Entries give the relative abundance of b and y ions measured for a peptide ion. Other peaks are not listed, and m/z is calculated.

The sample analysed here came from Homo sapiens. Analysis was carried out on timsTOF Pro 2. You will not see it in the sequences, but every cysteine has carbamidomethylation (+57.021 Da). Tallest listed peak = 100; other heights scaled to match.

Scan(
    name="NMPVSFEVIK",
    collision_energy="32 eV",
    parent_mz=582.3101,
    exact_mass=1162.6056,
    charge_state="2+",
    mz=[918.529, 722.408, 821.477, 635.376, 343.143, 488.308, 529.244, 1049.570],
    RelativeIntensity=[100, 89, 38, 31, 21, 15, 13, 12],
    assignment=["y8", "y6", "y7", "y5", "b3", "y4", "b5", "y9"]
)

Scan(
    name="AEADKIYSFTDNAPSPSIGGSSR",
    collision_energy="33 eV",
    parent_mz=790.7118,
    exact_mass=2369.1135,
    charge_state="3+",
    mz=[790.371, 621.288, 944.480, 472.743, 380.701, 713.828, 871.903, 897.913, 847.427, 406.204, 628.330, 791.393, 760.395, 878.425, 678.309, 1025.494, 1126.542],
    RelativeIntensity=[100, 95, 89, 87, 86, 70, 70, 70, 65, 63, 59, 54, 54, 53, 53, 43, 33],
    assignment=["y16²⁺", "b11²⁺", "y10", "y10²⁺", "y8²⁺", "b13²⁺", "y17²⁺", "b17²⁺", "y9", "y4", "b6", "b7", "y8", "b8", "b12²⁺", "b9", "b10"]
)

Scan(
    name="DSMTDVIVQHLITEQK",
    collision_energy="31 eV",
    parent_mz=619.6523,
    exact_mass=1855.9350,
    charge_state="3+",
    mz=[654.388, 604.854, 711.901, 550.181, 404.214, 868.489, 827.945, 762.425, 1095.616, 731.430, 435.154, 505.262, 618.346],
    RelativeIntensity=[100, 80, 68, 65, 64, 61, 58, 58, 50, 49, 42, 38, 29],
    assignment=["y11²⁺", "y10²⁺", "y12²⁺", "b5", "y3", "y7", "y14²⁺", "y13²⁺", "y9", "y6", "b4", "y4", "y5"]
)

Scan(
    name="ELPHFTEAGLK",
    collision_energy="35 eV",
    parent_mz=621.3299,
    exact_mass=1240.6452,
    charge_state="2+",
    mz=[1095.547, 388.255, 260.197, 765.414, 477.246, 618.346, 725.362, 317.218, 999.526, 517.298, 982.463, 925.441, 854.404, 902.473],
    RelativeIntensity=[100, 94, 92, 90, 88, 77, 73, 72, 72, 66, 56, 50, 42, 35],
    assignment=["b10", "y4", "y2", "y7", "b4", "y6", "b6", "y3", "y9", "y5", "b9", "b8", "b7", "y8"]
)

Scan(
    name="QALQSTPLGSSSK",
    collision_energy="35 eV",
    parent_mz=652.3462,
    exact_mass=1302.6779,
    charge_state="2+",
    mz=[675.367, 313.187, 321.177, 578.314, 441.246, 991.505, 863.447, 528.278],
    RelativeIntensity=[100, 66, 37, 37, 28, 23, 22, 3],
    assignment=["y7", "b3", "y3", "y6", "b4", "y10", "y9", "b5"]
)

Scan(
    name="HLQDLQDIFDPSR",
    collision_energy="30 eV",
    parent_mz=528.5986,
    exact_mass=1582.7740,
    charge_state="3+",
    mz=[621.299, 494.236, 311.153, 359.204, 474.231, 607.320, 850.405, 735.378, 262.151, 734.383, 425.706, 379.209, 849.410, 963.489, 977.469],
    RelativeIntensity=[100, 93, 85, 79, 73, 71, 63, 59, 53, 52, 45, 37, 34, 26, 25],
    assignment=["y5", "b4", "y5²⁺", "y3", "y4", "b5", "b7", "b6", "y2", "y6", "b7²⁺", "b3", "y7", "b8", "y8"]
)

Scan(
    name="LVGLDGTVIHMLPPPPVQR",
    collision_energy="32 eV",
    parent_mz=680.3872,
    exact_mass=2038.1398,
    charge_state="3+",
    mz=[914.001, 568.810, 693.404, 395.732, 828.948, 270.181, 903.541, 755.430, 790.457, 498.292, 596.352],
    RelativeIntensity=[100, 91, 85, 76, 61, 59, 56, 56, 52, 45, 38],
    assignment=["y17²⁺", "b11²⁺", "y6", "y7²⁺", "y15²⁺", "b3", "y8", "b8", "y7", "b5", "y5"]
)

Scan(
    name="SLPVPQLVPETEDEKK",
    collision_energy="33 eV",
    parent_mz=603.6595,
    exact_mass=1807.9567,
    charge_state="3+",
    mz=[298.176, 975.463, 706.867, 804.928, 735.440, 861.470, 756.401, 1187.615, 375.187, 1074.531, 488.235, 749.368, 878.410, 658.341],
    RelativeIntensity=[100, 90, 85, 77, 71, 70, 69, 63, 63, 61, 58, 56, 42, 38],
    assignment=["b3", "y8", "y12²⁺", "y14²⁺", "b7", "y15²⁺", "y13²⁺", "y10", "y6²⁺", "y9", "y8²⁺", "y6", "y7", "y11²⁺"]
)

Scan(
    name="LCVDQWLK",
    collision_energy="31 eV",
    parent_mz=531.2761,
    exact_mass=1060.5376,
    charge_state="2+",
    mz=[788.430, 260.197, 802.355, 574.335, 446.276, 488.217, 948.461, 616.276, 689.362],
    RelativeIntensity=[100, 77, 71, 62, 42, 37, 36, 27, 26],
    assignment=["y6", "y2", "b6", "y4", "y3", "b4", "y7", "b5", "y5"]
)

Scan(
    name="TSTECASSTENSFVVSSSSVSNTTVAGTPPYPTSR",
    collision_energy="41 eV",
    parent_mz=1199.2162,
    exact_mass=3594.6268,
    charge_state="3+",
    mz=[650.245, 975.489, 817.420, 918.468, 1046.526, 579.208, 460.251, 720.367, 1255.474, 409.214],
    RelativeIntensity=[100, 98, 92, 73, 69, 65, 61, 37, 9, 6],
    assignment=["b6", "y9", "y7", "y8", "y10", "b5", "y4", "y6", "b12", "y7²⁺"]
)

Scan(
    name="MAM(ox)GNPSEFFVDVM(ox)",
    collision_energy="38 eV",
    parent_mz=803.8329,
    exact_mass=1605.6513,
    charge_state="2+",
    mz=[834.312, 626.285, 380.149, 479.217, 1128.449, 521.185, 350.120, 1086.481, 773.354, 705.269, 618.237, 265.122, 407.142, 902.396, 1342.544, 981.380, 1257.546, 1441.613, 1227.517],
    RelativeIntensity=[100, 87, 78, 76, 68, 61, 59, 55, 50, 49, 42, 40, 40, 39, 38, 30, 30, 27, 23],
    assignment=["b8", "y5", "y3", "y4", "b10", "b5", "b3", "y9", "y6", "b7", "b6", "y2", "b4", "y7", "b12", "b9", "y11", "b13", "b11"]
)

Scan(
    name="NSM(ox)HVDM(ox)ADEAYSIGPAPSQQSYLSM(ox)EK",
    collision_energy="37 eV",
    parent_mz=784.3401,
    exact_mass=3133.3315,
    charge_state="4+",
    mz=[741.351, 517.189, 1216.551, 918.344, 692.824, 769.861, 826.403, 1129.519, 786.370, 585.245, 657.306, 623.307, 423.191, 1001.461, 510.223, 486.177, 1233.451, 873.402],
    RelativeIntensity=[100, 53, 46, 42, 42, 42, 35, 33, 32, 32, 32, 31, 31, 28, 28, 27, 27, 25],
    assignment=["y13²⁺", "b9²⁺", "y10", "b8", "y12²⁺", "y14²⁺", "y15²⁺", "y9", "y6", "b5", "y11²⁺", "y5", "y3", "y8", "y4", "b4", "b11", "y7"]
)